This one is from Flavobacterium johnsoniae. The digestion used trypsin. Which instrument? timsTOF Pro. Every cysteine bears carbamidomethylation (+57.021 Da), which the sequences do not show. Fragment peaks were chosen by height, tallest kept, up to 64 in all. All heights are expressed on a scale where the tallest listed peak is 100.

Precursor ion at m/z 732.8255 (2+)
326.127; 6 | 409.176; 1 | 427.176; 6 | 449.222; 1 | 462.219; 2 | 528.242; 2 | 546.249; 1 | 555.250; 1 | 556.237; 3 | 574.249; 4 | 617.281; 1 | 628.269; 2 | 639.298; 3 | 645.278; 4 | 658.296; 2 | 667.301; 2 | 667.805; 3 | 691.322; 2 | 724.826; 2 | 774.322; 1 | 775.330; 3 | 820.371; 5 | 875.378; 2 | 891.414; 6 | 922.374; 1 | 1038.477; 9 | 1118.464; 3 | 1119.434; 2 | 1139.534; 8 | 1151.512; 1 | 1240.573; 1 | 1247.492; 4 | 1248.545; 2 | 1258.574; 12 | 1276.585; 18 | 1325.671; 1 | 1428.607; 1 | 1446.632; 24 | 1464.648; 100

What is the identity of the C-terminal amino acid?
The residue is lysine (K).

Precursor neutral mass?
1463.636 Da, from (m/z − 1.00728) × 2.

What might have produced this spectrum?
MGHTFAETQDEAK
Match probability: 99%

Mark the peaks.
462.219 y4
691.322 y6
820.371 y7
891.414 y8
1038.477 y9
1139.534 y10
1276.585 y11
667.301 y12++
326.127 b3
427.176 b4
574.249 b5
645.278 b6
774.322 b7
875.378 b8
1118.464 b10
1247.492 b11
1258.574 y11-H2O
658.296 y12-H2O++
556.237 b5-H2O
546.249 a5
1464.648 precursor
667.805 y12++ isotope